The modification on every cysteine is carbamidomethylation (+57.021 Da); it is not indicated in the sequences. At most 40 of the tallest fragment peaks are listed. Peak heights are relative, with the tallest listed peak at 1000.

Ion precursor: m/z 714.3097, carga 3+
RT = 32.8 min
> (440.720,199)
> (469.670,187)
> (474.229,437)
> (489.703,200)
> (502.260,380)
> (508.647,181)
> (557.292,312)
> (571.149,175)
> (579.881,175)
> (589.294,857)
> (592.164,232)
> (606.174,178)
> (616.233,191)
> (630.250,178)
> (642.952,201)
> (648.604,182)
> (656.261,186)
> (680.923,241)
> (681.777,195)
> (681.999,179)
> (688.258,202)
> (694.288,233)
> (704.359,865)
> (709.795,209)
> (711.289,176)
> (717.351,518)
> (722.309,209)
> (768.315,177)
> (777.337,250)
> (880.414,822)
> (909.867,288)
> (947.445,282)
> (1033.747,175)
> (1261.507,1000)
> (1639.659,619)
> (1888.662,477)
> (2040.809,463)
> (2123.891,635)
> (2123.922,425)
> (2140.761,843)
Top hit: KAEDLFQDAY(ph)YQSPETR
Probability: 0.90
Chemical formula: C91H134N23O35P
Precursor error: -3.6 ppm
Protein: Probable bifunctional dTTP/UTP pyrophosphatase/methyltransferase protein (ASMTL, O95671)
Species: Homo sapiens
Observed mass: 2139.907 Da
Marked peaks:
mz,ion
474.229,b8^2+
502.260,y4
557.292,b5
589.294,y5
704.359,b6
717.351,y6
768.315,b12-17^2+
880.414,y7
947.445,b8
1261.507,b10
1639.659,b13

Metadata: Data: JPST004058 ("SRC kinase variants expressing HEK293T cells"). Taxon: Homo sapiens. HEK293T cells expressing GFP-fused SRC kinase domain variants were compared with GFP-only control cells. Phosphopeptides were enriched and analysed by phosphoproteomics to study the effects of the variants. Sample details: strain: HEK293T; material: cell lysate; extract: TiO2 phosphopeptide enrichment. The protein sample was treated with trypsin for digestion.